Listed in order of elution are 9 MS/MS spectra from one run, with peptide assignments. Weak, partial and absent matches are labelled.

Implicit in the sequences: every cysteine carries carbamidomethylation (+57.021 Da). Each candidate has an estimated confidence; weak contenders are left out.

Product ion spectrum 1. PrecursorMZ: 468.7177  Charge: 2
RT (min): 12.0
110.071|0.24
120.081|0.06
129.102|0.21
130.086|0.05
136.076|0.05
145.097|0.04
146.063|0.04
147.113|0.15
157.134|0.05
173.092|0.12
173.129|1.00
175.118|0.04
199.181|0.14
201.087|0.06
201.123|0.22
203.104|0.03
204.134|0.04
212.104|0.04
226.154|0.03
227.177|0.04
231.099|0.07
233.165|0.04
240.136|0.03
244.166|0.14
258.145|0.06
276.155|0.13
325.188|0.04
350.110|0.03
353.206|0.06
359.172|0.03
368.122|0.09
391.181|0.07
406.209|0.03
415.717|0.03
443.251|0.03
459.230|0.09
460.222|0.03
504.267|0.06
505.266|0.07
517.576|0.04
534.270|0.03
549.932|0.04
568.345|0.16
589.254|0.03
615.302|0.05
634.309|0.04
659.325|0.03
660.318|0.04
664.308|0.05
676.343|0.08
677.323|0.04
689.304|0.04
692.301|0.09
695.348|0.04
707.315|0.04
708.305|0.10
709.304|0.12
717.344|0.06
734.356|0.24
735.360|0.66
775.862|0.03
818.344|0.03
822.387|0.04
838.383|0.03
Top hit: AEAMQMAGK (confidence 0.90)
Calculated monoisotopic mass: 935.4205 Da
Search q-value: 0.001
Observed mass: 935.421 Da
Fragment matches:
110.071|0.24 ?
120.081|0.06 ?
129.102|0.21 y1-H2O
130.086|0.05 y1-NH3
136.076|0.05 ?
145.097|0.04 ?
146.063|0.04 ?
147.113|0.15 y1
157.134|0.05 ?
173.092|0.12 a2
173.129|1.00 ?
175.118|0.04 ?
199.181|0.14 ?
201.087|0.06 b2
201.123|0.22 ?
203.104|0.03 ?
204.134|0.04 y2
212.104|0.04 ?
226.154|0.03 ?
227.177|0.04 ?
231.099|0.07 ?
233.165|0.04 ?
240.136|0.03 ?
244.166|0.14 ?
258.145|0.06 y3-NH3
276.155|0.13 ?
325.188|0.04 ?
350.110|0.03 ?
353.206|0.06 ?
359.172|0.03 ?
368.122|0.09 ?
391.181|0.07 ?
406.209|0.03 y4
415.717|0.03 ?
443.251|0.03 ?
459.230|0.09 ?
460.222|0.03 ?
504.267|0.06 ?
505.266|0.07 ?
517.576|0.04 ?
534.270|0.03 y5
549.932|0.04 ?
568.345|0.16 ?
589.254|0.03 ?
615.302|0.05 ?
634.309|0.04 ?
659.325|0.03 ?
660.318|0.04 ?
664.308|0.05 ?
676.343|0.08 ?
677.323|0.04 ?
689.304|0.04 ?
692.301|0.09 ?
695.348|0.04 ?
707.315|0.04 ?
708.305|0.10 ?
709.304|0.12 ?
717.344|0.06 ?
734.356|0.24 ?
735.360|0.66 ?
775.862|0.03 ?
818.344|0.03 ?
822.387|0.04 ?
838.383|0.03 ?
Looks chimeric with: TVTEIDEK [z=2] - b2 201.123, y2 276.155, y3 391.181, y4 504.267, b6 659.325, y6 734.356

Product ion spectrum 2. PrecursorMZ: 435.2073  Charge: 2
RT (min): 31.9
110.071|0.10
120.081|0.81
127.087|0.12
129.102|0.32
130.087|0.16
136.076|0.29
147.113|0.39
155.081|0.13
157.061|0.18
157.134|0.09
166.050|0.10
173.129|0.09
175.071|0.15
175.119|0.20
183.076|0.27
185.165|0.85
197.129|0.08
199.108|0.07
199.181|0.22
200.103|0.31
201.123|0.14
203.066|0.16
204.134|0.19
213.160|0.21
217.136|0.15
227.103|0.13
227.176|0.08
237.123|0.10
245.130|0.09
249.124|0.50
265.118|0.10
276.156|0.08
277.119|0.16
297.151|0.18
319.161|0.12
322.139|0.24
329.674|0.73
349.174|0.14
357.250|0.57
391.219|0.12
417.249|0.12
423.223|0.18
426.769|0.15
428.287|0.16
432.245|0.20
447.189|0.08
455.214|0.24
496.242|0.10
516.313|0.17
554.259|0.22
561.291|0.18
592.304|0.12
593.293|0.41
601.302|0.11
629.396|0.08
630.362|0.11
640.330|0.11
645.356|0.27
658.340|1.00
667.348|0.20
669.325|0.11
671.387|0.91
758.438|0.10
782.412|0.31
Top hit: SDLMFEK (confidence 0.99)
Calculated monoisotopic mass: 868.4001 Da
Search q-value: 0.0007
Observed mass: 868.400 Da
Fragment matches:
110.071|0.10 ?
120.081|0.81 imm F
127.087|0.12 ?
129.102|0.32 y1-H2O
130.087|0.16 y1-NH3
136.076|0.29 ?
147.113|0.39 y1
155.081|0.13 ?
157.061|0.18 ?
157.134|0.09 ?
166.050|0.10 ?
173.129|0.09 ?
175.071|0.15 a2
175.119|0.20 ?
183.076|0.27 ?
185.165|0.85 ?
197.129|0.08 ?
199.108|0.07 ?
199.181|0.22 ?
200.103|0.31 ?
201.123|0.14 ?
203.066|0.16 b2
204.134|0.19 ?
213.160|0.21 ?
217.136|0.15 ?
227.103|0.13 ?
227.176|0.08 ?
237.123|0.10 ?
245.130|0.09 ?
249.124|0.50 ?
265.118|0.10 ?
276.156|0.08 y2
277.119|0.16 ?
297.151|0.18 ?
319.161|0.12 ?
322.139|0.24 ?
329.674|0.73 ?
349.174|0.14 ?
357.250|0.57 ?
391.219|0.12 ?
417.249|0.12 ?
423.223|0.18 y3
426.769|0.15 ?
428.287|0.16 ?
432.245|0.20 ?
447.189|0.08 b4
455.214|0.24 ?
496.242|0.10 ?
516.313|0.17 ?
554.259|0.22 y4
561.291|0.18 ?
592.304|0.12 ?
593.293|0.41 ?
601.302|0.11 ?
629.396|0.08 ?
630.362|0.11 ?
640.330|0.11 ?
645.356|0.27 ?
658.340|1.00 ?
667.348|0.20 y5
669.325|0.11 ?
671.387|0.91 ?
758.438|0.10 ?
782.412|0.31 ?

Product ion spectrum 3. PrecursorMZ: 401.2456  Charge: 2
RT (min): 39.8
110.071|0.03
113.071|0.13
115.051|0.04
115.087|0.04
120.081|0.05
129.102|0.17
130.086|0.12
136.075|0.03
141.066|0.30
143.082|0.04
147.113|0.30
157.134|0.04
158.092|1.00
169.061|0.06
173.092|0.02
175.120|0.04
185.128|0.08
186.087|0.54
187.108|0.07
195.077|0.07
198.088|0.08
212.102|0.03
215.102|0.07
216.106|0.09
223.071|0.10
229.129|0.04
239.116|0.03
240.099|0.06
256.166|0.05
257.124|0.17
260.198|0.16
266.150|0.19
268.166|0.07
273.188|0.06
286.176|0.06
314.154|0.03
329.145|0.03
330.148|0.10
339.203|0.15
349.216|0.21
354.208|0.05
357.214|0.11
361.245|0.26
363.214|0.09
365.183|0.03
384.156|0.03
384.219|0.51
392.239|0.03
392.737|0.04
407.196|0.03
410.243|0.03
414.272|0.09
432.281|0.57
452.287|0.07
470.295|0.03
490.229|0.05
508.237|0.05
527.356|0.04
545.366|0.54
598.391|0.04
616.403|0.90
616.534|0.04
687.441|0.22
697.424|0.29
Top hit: NALKLDK (confidence 0.70)
Observed mass: 800.477 Da
Fragment matches:
110.071|0.03 ?
113.071|0.13 ?
115.051|0.04 ?
115.087|0.04 ?
120.081|0.05 ?
129.102|0.17 y1-H2O
130.086|0.12 y1-NH3
136.075|0.03 ?
141.066|0.30 ?
143.082|0.04 ?
147.113|0.30 y1
157.134|0.04 ?
158.092|1.00 a2
169.061|0.06 b2-NH3
173.092|0.02 ?
175.120|0.04 ?
185.128|0.08 ?
186.087|0.54 b2
187.108|0.07 ?
195.077|0.07 ?
198.088|0.08 ?
212.102|0.03 ?
215.102|0.07 ?
216.106|0.09 ?
223.071|0.10 ?
229.129|0.04 ?
239.116|0.03 ?
240.099|0.06 ?
256.166|0.05 ?
257.124|0.17 ?
260.198|0.16 ?
266.150|0.19 ?
268.166|0.07 ?
273.188|0.06 ?
286.176|0.06 ?
314.154|0.03 ?
329.145|0.03 ?
330.148|0.10 ?
339.203|0.15 ?
349.216|0.21 ?
354.208|0.05 ?
357.214|0.11 y3-H2O
361.245|0.26 ?
363.214|0.09 ?
365.183|0.03 ?
384.156|0.03 ?
384.219|0.51 ?
392.239|0.03 precursor-H2O 2+
392.737|0.04 precursor-NH3 2+
407.196|0.03 ?
410.243|0.03 b4-NH3
414.272|0.09 ?
432.281|0.57 ?
452.287|0.07 ?
470.295|0.03 internal-LKLD
490.229|0.05 ?
508.237|0.05 ?
527.356|0.04 ?
545.366|0.54 ?
598.391|0.04 y5-H2O
616.403|0.90 y5
616.534|0.04 ?
687.441|0.22 y6
697.424|0.29 ?

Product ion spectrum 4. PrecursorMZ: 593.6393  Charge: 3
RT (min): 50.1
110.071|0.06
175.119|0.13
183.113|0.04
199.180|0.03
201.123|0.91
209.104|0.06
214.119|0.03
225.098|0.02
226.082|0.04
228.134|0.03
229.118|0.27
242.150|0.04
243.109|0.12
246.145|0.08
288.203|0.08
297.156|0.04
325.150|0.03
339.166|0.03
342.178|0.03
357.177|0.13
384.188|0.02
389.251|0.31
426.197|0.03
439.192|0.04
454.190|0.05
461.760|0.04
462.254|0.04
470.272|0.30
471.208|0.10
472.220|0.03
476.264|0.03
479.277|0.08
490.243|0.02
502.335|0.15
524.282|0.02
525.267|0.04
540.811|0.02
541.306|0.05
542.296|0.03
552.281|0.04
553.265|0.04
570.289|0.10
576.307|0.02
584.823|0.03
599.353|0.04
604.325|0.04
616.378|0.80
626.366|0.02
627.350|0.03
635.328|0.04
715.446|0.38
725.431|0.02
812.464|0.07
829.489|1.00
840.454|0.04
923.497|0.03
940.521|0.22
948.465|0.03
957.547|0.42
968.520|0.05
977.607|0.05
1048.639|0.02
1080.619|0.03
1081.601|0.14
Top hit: HPWITPVDTQQAMVR (confidence 0.70); or GADIDALCVAPRHVER (confidence 0.05)
Observed mass: 1777.896 Da
Fragment matches (top candidate):
110.071|0.06 imm H
175.119|0.13 y1
183.113|0.04 ?
199.180|0.03 ?
201.123|0.91 ?
209.104|0.06 ?
214.119|0.03 ?
225.098|0.02 ?
226.082|0.04 ?
228.134|0.03 ?
229.118|0.27 ?
242.150|0.04 ?
243.109|0.12 ?
246.145|0.08 ?
288.203|0.08 ?
297.156|0.04 ?
325.150|0.03 ?
339.166|0.03 ?
342.178|0.03 ?
357.177|0.13 ?
384.188|0.02 ?
389.251|0.31 ?
426.197|0.03 ?
439.192|0.04 ?
454.190|0.05 ?
461.760|0.04 ?
462.254|0.04 ?
470.272|0.30 ?
471.208|0.10 ?
472.220|0.03 ?
476.264|0.03 y4
479.277|0.08 ?
490.243|0.02 ?
502.335|0.15 ?
524.282|0.02 ?
525.267|0.04 ?
540.811|0.02 ?
541.306|0.05 ?
542.296|0.03 ?
552.281|0.04 ?
553.265|0.04 ?
570.289|0.10 ?
576.307|0.02 ?
584.823|0.03 ?
599.353|0.04 ?
604.325|0.04 y5
616.378|0.80 ?
626.366|0.02 ?
627.350|0.03 ?
635.328|0.04 b5
715.446|0.38 ?
725.431|0.02 ?
812.464|0.07 ?
829.489|1.00 ?
840.454|0.04 ?
923.497|0.03 ?
940.521|0.22 ?
948.465|0.03 y8
957.547|0.42 ?
968.520|0.05 ?
977.607|0.05 ?
1048.639|0.02 ?
1080.619|0.03 ?
1081.601|0.14 ?
Looks chimeric with: DLQNVNITLR [z=2] - b2 229.118, y2 288.203, b3 357.177, y3 389.251, y4 502.335, b5 570.289, y5 616.378, y6 715.446, y7 829.489, y8 957.547

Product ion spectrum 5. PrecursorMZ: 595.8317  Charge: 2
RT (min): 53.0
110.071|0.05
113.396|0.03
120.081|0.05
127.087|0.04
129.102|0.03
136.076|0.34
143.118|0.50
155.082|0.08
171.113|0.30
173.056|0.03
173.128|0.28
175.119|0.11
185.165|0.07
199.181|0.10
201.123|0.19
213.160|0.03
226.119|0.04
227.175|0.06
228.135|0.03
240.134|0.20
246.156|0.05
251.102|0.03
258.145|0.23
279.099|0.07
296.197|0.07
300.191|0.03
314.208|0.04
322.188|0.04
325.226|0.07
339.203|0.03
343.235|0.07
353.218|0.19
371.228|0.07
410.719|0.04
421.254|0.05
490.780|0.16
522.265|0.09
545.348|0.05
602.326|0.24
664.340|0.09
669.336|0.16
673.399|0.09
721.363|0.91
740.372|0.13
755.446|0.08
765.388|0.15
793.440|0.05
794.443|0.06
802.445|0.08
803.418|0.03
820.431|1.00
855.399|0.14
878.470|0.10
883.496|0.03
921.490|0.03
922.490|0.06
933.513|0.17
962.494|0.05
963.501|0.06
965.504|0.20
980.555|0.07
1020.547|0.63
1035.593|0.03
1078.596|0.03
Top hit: AVSIVGNEVFR (confidence 0.99)
Calculated monoisotopic mass: 1189.6455 Da
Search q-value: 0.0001
Observed mass: 1189.649 Da
Fragment matches:
110.071|0.05 ?
113.396|0.03 ?
120.081|0.05 imm F
127.087|0.04 ?
129.102|0.03 ?
136.076|0.34 ?
143.118|0.50 a2
155.082|0.08 ?
171.113|0.30 b2
173.056|0.03 ?
173.128|0.28 internal-SI-CO
175.119|0.11 y1
185.165|0.07 internal-IV-CO
199.181|0.10 ?
201.123|0.19 internal-SI
213.160|0.03 internal-IV
226.119|0.04 ?
227.175|0.06 ?
228.135|0.03 ?
240.134|0.20 b3-H2O
246.156|0.05 ?
251.102|0.03 ?
258.145|0.23 b3
279.099|0.07 ?
296.197|0.07 ?
300.191|0.03 internal-VSI
314.208|0.04 ?
322.188|0.04 y2
325.226|0.07 ?
339.203|0.03 ?
343.235|0.07 a4
353.218|0.19 b4-H2O
371.228|0.07 b4
410.719|0.04 y7 2+
421.254|0.05 y3
490.780|0.16 ?
522.265|0.09 ?
545.348|0.05 ?
602.326|0.24 ?
664.340|0.09 y5
669.336|0.16 ?
673.399|0.09 ?
721.363|0.91 y6
740.372|0.13 ?
755.446|0.08 ?
765.388|0.15 ?
793.440|0.05 ?
794.443|0.06 ?
802.445|0.08 ?
803.418|0.03 ?
820.431|1.00 y7
855.399|0.14 ?
878.470|0.10 ?
883.496|0.03 ?
921.490|0.03 ?
922.490|0.06 ?
933.513|0.17 y8
962.494|0.05 ?
963.501|0.06 ?
965.504|0.20 ?
980.555|0.07 ?
1020.547|0.63 y9
1035.593|0.03 ?
1078.596|0.03 ?
Looks chimeric with: GDYDAFFEAR [z=2] - b2 173.056, y2 246.156, y4 522.265, y5 669.336, y6 740.372, y7 855.399

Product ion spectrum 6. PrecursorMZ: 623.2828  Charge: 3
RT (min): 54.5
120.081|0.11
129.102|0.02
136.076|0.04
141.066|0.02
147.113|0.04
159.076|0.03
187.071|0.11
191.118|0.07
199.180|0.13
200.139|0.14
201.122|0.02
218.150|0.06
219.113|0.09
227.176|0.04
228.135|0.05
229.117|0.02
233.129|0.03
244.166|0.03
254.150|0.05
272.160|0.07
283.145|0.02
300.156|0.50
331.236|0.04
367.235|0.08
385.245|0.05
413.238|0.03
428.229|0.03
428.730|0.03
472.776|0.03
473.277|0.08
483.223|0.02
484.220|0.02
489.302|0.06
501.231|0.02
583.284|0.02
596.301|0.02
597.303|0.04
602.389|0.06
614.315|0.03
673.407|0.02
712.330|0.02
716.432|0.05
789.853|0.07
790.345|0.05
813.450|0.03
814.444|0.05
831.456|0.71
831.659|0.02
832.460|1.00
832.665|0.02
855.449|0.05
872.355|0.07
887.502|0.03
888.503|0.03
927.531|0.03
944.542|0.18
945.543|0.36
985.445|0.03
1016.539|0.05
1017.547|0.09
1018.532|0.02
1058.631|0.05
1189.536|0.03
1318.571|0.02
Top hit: FAAPYEGFICESDHPK (confidence 0.90)
Calculated monoisotopic mass: 1866.8247 Da
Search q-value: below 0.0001
Observed mass: 1866.827 Da
Fragment matches:
120.081|0.11 imm F
129.102|0.02 y1-H2O
136.076|0.04 imm Y
141.066|0.02 ?
147.113|0.04 y1
159.076|0.03 ?
187.071|0.11 ?
191.118|0.07 y3 2+
199.180|0.13 ?
200.139|0.14 ?
201.122|0.02 ?
218.150|0.06 ?
219.113|0.09 b2
227.176|0.04 ?
228.135|0.05 ?
229.117|0.02 ?
233.129|0.03 ?
244.166|0.03 y2
254.150|0.05 ?
272.160|0.07 ?
283.145|0.02 y5-H2O 2+
300.156|0.50 ?
331.236|0.04 ?
367.235|0.08 ?
385.245|0.05 ?
413.238|0.03 ?
428.229|0.03 ?
428.730|0.03 ?
472.776|0.03 ?
473.277|0.08 ?
483.223|0.02 ?
484.220|0.02 y8-H2O 2+
489.302|0.06 ?
501.231|0.02 ?
583.284|0.02 y5
596.301|0.02 ?
597.303|0.04 ?
602.389|0.06 ?
614.315|0.03 ?
673.407|0.02 ?
712.330|0.02 y6
716.432|0.05 ?
789.853|0.07 y13 2+
790.345|0.05 ?
813.450|0.03 ?
814.444|0.05 ?
831.456|0.71 ?
831.659|0.02 ?
832.460|1.00 ?
832.665|0.02 ?
855.449|0.05 ?
872.355|0.07 y7
887.502|0.03 ?
888.503|0.03 ?
927.531|0.03 ?
944.542|0.18 ?
945.543|0.36 ?
985.445|0.03 y8
1016.539|0.05 ?
1017.547|0.09 ?
1018.532|0.02 ?
1058.631|0.05 ?
1189.536|0.03 y10
1318.571|0.02 y11

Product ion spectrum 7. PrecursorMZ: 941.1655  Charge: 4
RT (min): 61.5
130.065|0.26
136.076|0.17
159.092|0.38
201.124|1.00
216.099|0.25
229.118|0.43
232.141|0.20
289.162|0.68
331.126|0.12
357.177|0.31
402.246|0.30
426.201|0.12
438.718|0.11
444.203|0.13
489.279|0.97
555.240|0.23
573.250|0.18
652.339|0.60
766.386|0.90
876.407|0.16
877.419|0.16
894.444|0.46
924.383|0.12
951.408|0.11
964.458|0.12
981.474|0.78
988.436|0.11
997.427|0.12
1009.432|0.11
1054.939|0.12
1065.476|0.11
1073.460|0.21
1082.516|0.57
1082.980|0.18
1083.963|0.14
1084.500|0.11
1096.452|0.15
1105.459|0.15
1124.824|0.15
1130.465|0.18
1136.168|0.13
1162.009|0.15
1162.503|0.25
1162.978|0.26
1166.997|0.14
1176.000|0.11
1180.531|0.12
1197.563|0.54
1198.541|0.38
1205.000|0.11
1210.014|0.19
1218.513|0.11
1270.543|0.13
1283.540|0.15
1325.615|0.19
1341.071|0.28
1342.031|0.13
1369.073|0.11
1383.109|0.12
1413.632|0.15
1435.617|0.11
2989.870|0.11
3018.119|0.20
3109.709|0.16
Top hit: DLQSEFGVATDSHHSSFGSSSWSQDTSQNYSLGGR (confidence 0.90)
Calculated monoisotopic mass: 3760.6262 Da
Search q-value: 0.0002
Observed mass: 3760.633 Da
Fragment matches:
130.065|0.26 ?
136.076|0.17 imm Y
159.092|0.38 imm W
201.124|1.00 a2
216.099|0.25 internal-QS
229.118|0.43 b2
232.141|0.20 y2
289.162|0.68 y3
331.126|0.12 internal-SQD
357.177|0.31 b3
402.246|0.30 y4
426.201|0.12 b4-H2O
438.718|0.11 y8-H2O 2+
444.203|0.13 ?
489.279|0.97 y5
555.240|0.23 b5-H2O
573.250|0.18 b5
652.339|0.60 y6
766.386|0.90 y7
876.407|0.16 b8
877.419|0.16 y8-NH3
894.444|0.46 y8
924.383|0.12 ?
951.408|0.11 ?
964.458|0.12 y9-NH3
981.474|0.78 y9
988.436|0.11 ?
997.427|0.12 ?
1009.432|0.11 ?
1054.939|0.12 ?
1065.476|0.11 ?
1073.460|0.21 b21-H2O 2+
1082.516|0.57 y10
1082.980|0.18 ?
1083.963|0.14 ?
1084.500|0.11 ?
1096.452|0.15 ?
1105.459|0.15 ?
1124.824|0.15 ?
1130.465|0.18 ?
1136.168|0.13 ?
1162.009|0.15 ?
1162.503|0.25 ?
1162.978|0.26 ?
1166.997|0.14 b22-NH3 2+
1176.000|0.11 ?
1180.531|0.12 y11-NH3
1197.563|0.54 y11
1198.541|0.38 ?
1205.000|0.11 ?
1210.014|0.19 b23-H2O 2+
1218.513|0.11 ?
1270.543|0.13 ?
1283.540|0.15 ?
1325.615|0.19 y12
1341.071|0.28 ?
1342.031|0.13 ?
1369.073|0.11 ?
1383.109|0.12 ?
1413.632|0.15 ?
1435.617|0.11 ?
2989.870|0.11 ?
3018.119|0.20 ?
3109.709|0.16 ?

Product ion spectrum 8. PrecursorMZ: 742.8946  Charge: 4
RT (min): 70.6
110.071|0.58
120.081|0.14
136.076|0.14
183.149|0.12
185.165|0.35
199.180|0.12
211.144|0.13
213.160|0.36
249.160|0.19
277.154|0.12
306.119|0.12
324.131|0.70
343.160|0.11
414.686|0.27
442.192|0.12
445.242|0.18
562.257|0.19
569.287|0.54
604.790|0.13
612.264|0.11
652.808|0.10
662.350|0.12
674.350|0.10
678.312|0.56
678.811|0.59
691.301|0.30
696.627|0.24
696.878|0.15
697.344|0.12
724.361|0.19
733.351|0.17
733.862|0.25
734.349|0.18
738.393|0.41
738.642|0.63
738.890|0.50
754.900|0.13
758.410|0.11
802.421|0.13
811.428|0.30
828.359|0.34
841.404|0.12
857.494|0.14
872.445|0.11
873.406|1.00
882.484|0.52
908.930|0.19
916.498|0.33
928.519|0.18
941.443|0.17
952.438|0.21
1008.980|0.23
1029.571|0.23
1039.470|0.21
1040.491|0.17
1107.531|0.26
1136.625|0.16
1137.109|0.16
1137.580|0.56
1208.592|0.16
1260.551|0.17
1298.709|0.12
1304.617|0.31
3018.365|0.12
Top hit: EGHPIYPQLRPGYIPIPVLHEGSENR (confidence 0.90)
Calculated monoisotopic mass: 2967.5355 Da
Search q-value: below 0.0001
Observed mass: 2967.549 Da
Fragment matches:
110.071|0.58 imm H
120.081|0.14 ?
136.076|0.14 imm Y
183.149|0.12 internal-PI-CO
185.165|0.35 internal-VL-CO
199.180|0.12 ?
211.144|0.13 internal-PI
213.160|0.36 internal-VL
249.160|0.19 internal-IY-CO
277.154|0.12 internal-IY
306.119|0.12 b3-H2O
324.131|0.70 b3
343.160|0.11 ?
414.686|0.27 y7 2+
442.192|0.12 ?
445.242|0.18 ?
562.257|0.19 y5
569.287|0.54 y10 2+
604.790|0.13 ?
612.264|0.11 ?
652.808|0.10 ?
662.350|0.12 ?
674.350|0.10 y12 2+
678.312|0.56 ?
678.811|0.59 ?
691.301|0.30 y6
696.627|0.24 ?
696.878|0.15 ?
697.344|0.12 b6
724.361|0.19 ?
733.351|0.17 ?
733.862|0.25 ?
734.349|0.18 ?
738.393|0.41 precursor-H2O 4+
738.642|0.63 precursor-NH3 4+
738.890|0.50 precursor-NH3 4+ 13C
754.900|0.13 b13 2+
758.410|0.11 ?
802.421|0.13 b14-H2O 2+
811.428|0.30 b14 2+
828.359|0.34 y7
841.404|0.12 ?
857.494|0.14 ?
872.445|0.11 ?
873.406|1.00 ?
882.484|0.52 y23 3+
908.930|0.19 ?
916.498|0.33 b16 2+
928.519|0.18 ?
941.443|0.17 y8
952.438|0.21 ?
1008.980|0.23 ?
1029.571|0.23 ?
1039.470|0.21 ?
1040.491|0.17 ?
1107.531|0.26 ?
1136.625|0.16 y20 2+
1137.109|0.16 ?
1137.580|0.56 y10
1208.592|0.16 ?
1260.551|0.17 ?
1298.709|0.12 ?
1304.617|0.31 ?
3018.365|0.12 ?

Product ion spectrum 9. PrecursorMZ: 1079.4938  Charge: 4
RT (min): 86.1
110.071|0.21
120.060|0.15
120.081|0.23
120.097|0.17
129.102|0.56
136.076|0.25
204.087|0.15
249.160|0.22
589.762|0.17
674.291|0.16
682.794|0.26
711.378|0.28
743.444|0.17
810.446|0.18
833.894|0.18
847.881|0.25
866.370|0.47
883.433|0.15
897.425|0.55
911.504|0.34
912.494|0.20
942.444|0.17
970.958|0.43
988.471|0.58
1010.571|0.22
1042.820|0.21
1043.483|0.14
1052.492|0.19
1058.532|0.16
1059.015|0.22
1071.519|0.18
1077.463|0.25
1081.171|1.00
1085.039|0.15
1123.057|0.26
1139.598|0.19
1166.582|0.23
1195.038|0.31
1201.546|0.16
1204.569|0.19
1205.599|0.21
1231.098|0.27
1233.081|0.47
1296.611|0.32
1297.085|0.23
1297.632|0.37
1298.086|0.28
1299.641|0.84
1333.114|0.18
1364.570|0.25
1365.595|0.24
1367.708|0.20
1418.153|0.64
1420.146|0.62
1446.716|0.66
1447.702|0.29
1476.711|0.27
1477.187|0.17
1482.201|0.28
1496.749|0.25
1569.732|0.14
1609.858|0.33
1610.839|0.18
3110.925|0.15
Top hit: FTVKDCDPNTGEIDEEGYEDEYVLEDLEVTVADHIQK (confidence 0.90)
Calculated monoisotopic mass: 4313.9322 Da
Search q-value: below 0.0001
Observed mass: 4313.946 Da
Fragment matches:
110.071|0.21 imm H
120.060|0.15 ?
120.081|0.23 imm F
120.097|0.17 ?
129.102|0.56 y1-H2O
136.076|0.25 imm Y
204.087|0.15 ?
249.160|0.22 ?
589.762|0.17 b10 2+
674.291|0.16 b12-NH3 2+
682.794|0.26 b12 2+
711.378|0.28 y6
743.444|0.17 ?
810.446|0.18 y7
833.894|0.18 ?
847.881|0.25 ?
866.370|0.47 b7
883.433|0.15 ?
897.425|0.55 ?
911.504|0.34 y8
912.494|0.20 ?
942.444|0.17 ?
970.958|0.43 ?
988.471|0.58 ?
1010.571|0.22 y9
1042.820|0.21 ?
1043.483|0.14 ?
1052.492|0.19 ?
1058.532|0.16 y18 2+
1059.015|0.22 ?
1071.519|0.18 ?
1077.463|0.25 b9
1081.171|1.00 ?
1085.039|0.15 ?
1123.057|0.26 y19 2+
1139.598|0.19 y10
1166.582|0.23 ?
1195.038|0.31 ?
1201.546|0.16 ?
1204.569|0.19 y20 2+
1205.599|0.21 ?
1231.098|0.27 ?
1233.081|0.47 y21 2+
1296.611|0.32 ?
1297.085|0.23 ?
1297.632|0.37 y22 2+
1298.086|0.28 ?
1299.641|0.84 ?
1333.114|0.18 ?
1364.570|0.25 b12
1365.595|0.24 ?
1367.708|0.20 y12
1418.153|0.64 ?
1420.146|0.62 ?
1446.716|0.66 ?
1447.702|0.29 ?
1476.711|0.27 ?
1477.187|0.17 ?
1482.201|0.28 ?
1496.749|0.25 y13
1569.732|0.14 ?
1609.858|0.33 y14
1610.839|0.18 ?
3110.925|0.15 ?

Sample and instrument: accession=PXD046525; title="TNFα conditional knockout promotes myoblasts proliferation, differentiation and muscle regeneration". The specimen is from Mus musculus. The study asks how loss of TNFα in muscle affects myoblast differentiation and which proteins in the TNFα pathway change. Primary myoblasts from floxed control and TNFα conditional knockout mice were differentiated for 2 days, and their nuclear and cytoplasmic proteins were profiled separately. Recorded for this sample: material: primary myoblasts; genotype: floxed control (Tnf flox); time: 2 days differentiation; extract: cytoplasmic protein fraction. Digestion enzyme: trypsin. Fragment spectra were generated by HCD and measured on Orbitrap Exploris 480.